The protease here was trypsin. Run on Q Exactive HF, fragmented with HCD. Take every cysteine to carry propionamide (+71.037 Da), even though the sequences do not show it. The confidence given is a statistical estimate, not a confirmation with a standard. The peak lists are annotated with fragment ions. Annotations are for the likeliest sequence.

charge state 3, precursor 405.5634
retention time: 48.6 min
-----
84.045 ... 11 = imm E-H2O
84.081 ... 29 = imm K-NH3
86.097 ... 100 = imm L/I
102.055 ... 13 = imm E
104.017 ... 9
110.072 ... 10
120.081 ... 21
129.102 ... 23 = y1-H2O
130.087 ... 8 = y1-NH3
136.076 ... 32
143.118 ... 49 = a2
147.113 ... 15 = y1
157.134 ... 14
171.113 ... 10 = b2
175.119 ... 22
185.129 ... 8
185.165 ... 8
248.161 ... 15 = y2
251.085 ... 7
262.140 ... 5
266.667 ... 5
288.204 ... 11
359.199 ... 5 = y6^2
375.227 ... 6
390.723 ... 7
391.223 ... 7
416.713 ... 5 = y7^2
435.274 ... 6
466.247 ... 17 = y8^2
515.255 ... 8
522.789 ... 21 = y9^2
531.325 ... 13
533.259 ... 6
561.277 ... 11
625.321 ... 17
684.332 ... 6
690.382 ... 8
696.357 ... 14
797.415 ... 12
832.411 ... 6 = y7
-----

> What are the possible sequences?
GLLVDRPSETK - 99%

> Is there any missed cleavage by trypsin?
None present.

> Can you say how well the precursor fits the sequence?
theoretical_mz=405.5628; error=+1.4 ppm.

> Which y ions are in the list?
y1, y2, y6, y7, y8 and y9.